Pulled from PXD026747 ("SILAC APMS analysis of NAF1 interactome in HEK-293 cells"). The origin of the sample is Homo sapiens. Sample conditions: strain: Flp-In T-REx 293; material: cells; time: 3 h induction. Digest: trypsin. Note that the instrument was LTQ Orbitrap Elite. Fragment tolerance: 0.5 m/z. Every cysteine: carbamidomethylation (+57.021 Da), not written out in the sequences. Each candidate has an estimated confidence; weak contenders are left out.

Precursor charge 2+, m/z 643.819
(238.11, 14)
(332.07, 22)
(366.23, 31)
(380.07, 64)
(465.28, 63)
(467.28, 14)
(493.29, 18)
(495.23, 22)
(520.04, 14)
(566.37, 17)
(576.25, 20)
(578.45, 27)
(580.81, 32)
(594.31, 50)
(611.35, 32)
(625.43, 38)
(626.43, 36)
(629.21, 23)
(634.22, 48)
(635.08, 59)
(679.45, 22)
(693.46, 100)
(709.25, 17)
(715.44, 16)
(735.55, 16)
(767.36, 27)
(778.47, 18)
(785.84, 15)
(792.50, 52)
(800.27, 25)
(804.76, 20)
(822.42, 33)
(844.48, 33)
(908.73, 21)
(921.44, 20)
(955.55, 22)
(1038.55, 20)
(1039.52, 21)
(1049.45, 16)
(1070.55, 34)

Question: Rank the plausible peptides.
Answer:
1. SEDYVDIVQGR[+6.0201] - 99%

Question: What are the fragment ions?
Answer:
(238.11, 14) y2
(332.07, 22) b3
(366.23, 31) y3
(380.07, 64) unknown
(465.28, 63) y4
(467.28, 14) a4
(493.29, 18) unknown
(495.23, 22) b4
(520.04, 14) unknown
(566.37, 17) unknown
(576.25, 20) b5-H2O
(578.45, 27) y5
(580.81, 32) unknown
(594.31, 50) b5
(611.35, 32) unknown
(625.43, 38) unknown
(626.43, 36) unknown
(629.21, 23) unknown
(634.22, 48) unknown
(635.08, 59) prec-H2O^2
(679.45, 22) unknown
(693.46, 100) y6
(709.25, 17) b6
(715.44, 16) unknown
(735.55, 16) unknown
(767.36, 27) unknown
(778.47, 18) unknown
(785.84, 15) unknown
(792.50, 52) y7
(800.27, 25) unknown
(804.76, 20) unknown
(822.42, 33) b7
(844.48, 33) unknown
(908.73, 21) unknown
(921.44, 20) b8
(955.55, 22) y8
(1038.55, 20) unknown
(1039.52, 21) unknown
(1049.45, 16) b9
(1070.55, 34) y9

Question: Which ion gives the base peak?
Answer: For m/z 693.46, the assignment is y6: the last 6 residues (DIVQGR), charge 1+.

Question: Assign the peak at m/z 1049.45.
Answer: Assignment for m/z 1049.45: b9, i.e. the first 9 residues (SEDYVDIVQ), charge 1+.

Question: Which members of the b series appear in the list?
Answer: b3, b4, b5, b6, b7, b8 and b9.

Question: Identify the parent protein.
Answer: Procollagen-lysine,2-oxoglutarate 5-dioxygenase 1 (PLOD1, Q02809), residues 431 to 441.